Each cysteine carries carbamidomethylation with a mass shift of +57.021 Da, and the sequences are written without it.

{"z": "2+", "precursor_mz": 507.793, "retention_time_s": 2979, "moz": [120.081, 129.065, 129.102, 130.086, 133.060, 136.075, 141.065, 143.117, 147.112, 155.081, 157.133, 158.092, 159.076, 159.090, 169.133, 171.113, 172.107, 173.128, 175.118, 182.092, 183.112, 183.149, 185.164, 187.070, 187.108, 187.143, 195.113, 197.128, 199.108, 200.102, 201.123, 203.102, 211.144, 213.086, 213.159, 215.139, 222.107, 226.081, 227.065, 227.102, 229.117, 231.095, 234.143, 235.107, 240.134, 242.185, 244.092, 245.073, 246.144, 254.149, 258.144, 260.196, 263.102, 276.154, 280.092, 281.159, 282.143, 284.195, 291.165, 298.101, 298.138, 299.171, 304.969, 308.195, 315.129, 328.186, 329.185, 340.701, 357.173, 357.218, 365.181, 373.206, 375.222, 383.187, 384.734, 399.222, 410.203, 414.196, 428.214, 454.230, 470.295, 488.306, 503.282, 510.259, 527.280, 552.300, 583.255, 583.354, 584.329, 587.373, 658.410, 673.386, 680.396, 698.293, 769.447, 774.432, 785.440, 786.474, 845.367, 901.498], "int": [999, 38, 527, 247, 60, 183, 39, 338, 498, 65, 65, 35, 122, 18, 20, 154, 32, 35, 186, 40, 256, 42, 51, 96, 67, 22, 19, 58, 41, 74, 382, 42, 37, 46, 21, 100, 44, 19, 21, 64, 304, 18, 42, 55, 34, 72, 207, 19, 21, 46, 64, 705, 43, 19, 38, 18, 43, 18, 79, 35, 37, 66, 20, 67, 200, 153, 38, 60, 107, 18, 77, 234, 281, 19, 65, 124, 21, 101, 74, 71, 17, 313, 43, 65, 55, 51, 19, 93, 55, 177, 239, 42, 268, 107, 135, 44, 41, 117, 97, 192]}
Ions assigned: y1-18 129.102; y1-17 130.086; y1 147.112; a2 201.123; b2 229.117; y2-18 242.185; y2 260.196; internal-AVL 284.195; internal-QAV 299.171; internal-DQA 315.129; internal-VLD 328.186; a3 329.185; b3 357.173; y3 375.222; y7-18^2 384.734; internal-AVLD 399.222; b4-18 410.203; internal-DQAV 414.196; b4 428.214; y4-18 470.295; y4 488.306; b5-17 510.259; b5 527.280; y5 587.373; y6 658.410; y7-17 769.447; y7 786.474; y8 901.498
Candidates, best first:
#1 LDQAVLDLK (very strong)
Elemental formula: C45H79N11O15; Monoisotopic mass: 1013.5757 Da; Matched intensity: 48%; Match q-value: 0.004; Protein match: Protein unc-45 homolog A (Unc45a, Q99KD5); Residues: 108-116; Protein's organism: Mus musculus

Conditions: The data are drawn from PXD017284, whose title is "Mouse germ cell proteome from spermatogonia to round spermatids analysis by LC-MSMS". Source organism: Mus musculus. Conditions of this sample: material: male germ cells; fraction: fraction 1. Protein cleavage by trypsin. Run on Q Exactive HF, fragmented with HCD.